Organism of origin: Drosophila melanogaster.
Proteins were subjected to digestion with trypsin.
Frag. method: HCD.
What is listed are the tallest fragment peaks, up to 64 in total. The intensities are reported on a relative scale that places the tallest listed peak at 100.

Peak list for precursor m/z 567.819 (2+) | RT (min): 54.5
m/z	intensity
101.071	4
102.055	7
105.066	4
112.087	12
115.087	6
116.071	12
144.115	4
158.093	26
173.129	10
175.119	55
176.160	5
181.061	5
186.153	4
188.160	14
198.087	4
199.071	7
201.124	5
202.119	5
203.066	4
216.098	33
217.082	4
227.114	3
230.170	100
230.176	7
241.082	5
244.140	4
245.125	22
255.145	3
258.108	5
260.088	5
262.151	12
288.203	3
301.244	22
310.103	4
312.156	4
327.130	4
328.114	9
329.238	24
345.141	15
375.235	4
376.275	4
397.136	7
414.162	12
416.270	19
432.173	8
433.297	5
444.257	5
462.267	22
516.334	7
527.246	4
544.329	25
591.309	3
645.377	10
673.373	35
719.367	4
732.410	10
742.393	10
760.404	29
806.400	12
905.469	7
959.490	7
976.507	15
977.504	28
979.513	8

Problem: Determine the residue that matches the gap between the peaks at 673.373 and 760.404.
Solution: A difference of 87.031 is observed; it matches serine (S), residue mass 87.032.

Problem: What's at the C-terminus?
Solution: It is arginine (R).

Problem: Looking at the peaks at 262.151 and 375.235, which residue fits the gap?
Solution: Here the gap is 113.084, a match for leucine or isoleucine (L/I) with its residue mass of 113.084.

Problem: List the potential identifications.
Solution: EGK[+229.1629]ESLSR (confidence 90%) or [+229.1629]-DTNISLSR (confidence 10%)
More than one peptide fits the precursor and some of the fragments.

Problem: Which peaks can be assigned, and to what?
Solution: 102.055 = a1 | 112.087 = R-NH3 immonium | 158.093 = y1-NH3 | 175.119 = y1 | 230.170 = tag ion | 244.140 = y2-H2O | 245.125 = y2-NH3 | 262.151 = y2 | 375.235 = y3 | 444.257 = y4-H2O | 462.267 = y4 | 516.334 = a3 | 544.329 = b3 | 591.309 = y5 | 645.377 = a4 | 673.373 = b4 | 732.410 = a5 | 742.393 = b5-H2O | 760.404 = b5

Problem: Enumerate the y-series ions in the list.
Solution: y1, y2, y3, y4 and y5.

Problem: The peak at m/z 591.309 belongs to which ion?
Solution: m/z 591.309 is due to y5, that is, the last 5 residues (ESLSR), charge 1+.

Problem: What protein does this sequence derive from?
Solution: Histone-lysine N-methyltransferase Set2 (Set2, Q9VYD1), residues 1079 to 1086.